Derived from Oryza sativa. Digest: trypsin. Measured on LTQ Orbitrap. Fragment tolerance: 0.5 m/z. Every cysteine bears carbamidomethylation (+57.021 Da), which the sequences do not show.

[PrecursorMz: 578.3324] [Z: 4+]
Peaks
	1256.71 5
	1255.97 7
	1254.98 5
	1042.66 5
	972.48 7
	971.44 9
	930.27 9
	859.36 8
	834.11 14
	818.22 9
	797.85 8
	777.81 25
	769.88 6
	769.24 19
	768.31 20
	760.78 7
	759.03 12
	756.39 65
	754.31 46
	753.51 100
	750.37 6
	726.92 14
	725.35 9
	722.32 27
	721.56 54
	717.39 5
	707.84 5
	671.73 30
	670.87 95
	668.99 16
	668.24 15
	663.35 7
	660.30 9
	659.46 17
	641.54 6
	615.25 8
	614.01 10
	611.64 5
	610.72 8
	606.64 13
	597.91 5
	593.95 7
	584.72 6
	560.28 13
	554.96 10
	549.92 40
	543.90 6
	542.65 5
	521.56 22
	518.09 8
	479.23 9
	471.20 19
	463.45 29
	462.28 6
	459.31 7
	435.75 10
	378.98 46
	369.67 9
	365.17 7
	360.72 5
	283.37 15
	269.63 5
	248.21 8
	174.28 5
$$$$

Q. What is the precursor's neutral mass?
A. That works out to 2309.300 Da: (m/z − 1.00728) × 4.

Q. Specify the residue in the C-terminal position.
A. That is lysine (K).

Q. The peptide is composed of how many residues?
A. 22 residues in total.

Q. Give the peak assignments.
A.
659.46 → y6
756.39 → y7 +P
378.98 → y7++
606.64 → y12++
726.92 → y14++ +LK
518.09 → y15+++ +V
834.11 → y16++ +D
971.44 → b9
721.56 → b14++
777.81 → b15++ +L
471.20 → y4-H2O
670.87 → y13++ or y19+++
660.30 → y6 isotope
972.48 → b9 isotope

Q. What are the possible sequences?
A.
#1 DGKPFVDVLKEGGVLPGIKVDK 99%